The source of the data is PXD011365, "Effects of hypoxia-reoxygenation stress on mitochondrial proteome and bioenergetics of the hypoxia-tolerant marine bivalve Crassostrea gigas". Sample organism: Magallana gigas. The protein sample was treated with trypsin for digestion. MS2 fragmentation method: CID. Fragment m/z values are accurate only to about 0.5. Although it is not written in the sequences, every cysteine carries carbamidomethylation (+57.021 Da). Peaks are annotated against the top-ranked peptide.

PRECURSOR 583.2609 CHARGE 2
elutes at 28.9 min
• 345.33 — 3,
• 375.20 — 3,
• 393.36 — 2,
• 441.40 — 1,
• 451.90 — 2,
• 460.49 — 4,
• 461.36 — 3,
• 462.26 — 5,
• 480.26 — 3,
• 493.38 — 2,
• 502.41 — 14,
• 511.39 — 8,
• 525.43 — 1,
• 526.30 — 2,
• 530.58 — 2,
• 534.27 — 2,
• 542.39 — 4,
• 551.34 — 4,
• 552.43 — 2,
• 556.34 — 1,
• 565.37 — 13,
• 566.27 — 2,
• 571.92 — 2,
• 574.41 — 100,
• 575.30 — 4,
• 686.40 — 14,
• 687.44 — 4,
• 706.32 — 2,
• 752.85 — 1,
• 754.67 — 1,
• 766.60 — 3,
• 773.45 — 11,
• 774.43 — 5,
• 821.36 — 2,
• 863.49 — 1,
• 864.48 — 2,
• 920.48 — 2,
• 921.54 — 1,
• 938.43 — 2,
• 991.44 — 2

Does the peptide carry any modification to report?
Yes. Mods: oxidation on M4.

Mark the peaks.
345.33 = y3 +GLR, 686.40 = y6 +PED, 773.45 = y7 +S, 920.48 = y8 +M(ox), 511.39 = y9++ +T, 393.36 = b4, 480.26 = b5 +S, 706.32 = b7 +PE, 821.36 = b8 +D, 991.44 = b10 +GL, 502.41 = y9-H2O++, 375.20 = b4-H2O, 462.26 = b5-H2O, 574.41 = prec-H2O++, 687.44 = y6 isotope, 774.43 = y7 isotope, 921.54 = y8 isotope

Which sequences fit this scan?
{"SGTM(ox)SPEDGLR": "confident, 99%"}